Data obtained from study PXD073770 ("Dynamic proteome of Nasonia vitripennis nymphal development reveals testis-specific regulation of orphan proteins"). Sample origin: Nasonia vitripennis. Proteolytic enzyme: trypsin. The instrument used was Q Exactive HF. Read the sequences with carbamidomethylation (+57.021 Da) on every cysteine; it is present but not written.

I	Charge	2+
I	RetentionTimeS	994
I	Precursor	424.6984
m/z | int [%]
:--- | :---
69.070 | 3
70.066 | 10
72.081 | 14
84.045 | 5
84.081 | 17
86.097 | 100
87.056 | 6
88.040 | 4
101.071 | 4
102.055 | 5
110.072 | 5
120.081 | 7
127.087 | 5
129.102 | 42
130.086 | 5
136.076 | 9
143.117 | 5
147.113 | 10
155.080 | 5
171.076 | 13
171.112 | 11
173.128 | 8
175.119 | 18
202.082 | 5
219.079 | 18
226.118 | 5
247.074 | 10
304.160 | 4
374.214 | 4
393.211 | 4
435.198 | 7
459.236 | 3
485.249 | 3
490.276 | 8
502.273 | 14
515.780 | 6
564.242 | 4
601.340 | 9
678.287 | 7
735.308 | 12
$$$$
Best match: IGNEMER (almost certain, 99%)
PTMs: none; Elemental formula: C33H57N11O13S; Calculated mass: 847.3858 Da; Precursor mass error: -4.2 ppm; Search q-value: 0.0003; Observed mass: 847.382 Da; Order not shown by the fragments: none
Matched peaks: 84.045: imm. E-H2O, 86.097: imm. L/I, 87.056: imm. N, 102.055: imm. E, 143.117: a2, 171.112: b2, 175.119: y1, 304.160: y2, 435.198: y3, 564.242: y4, 678.287: y5, 735.308: y6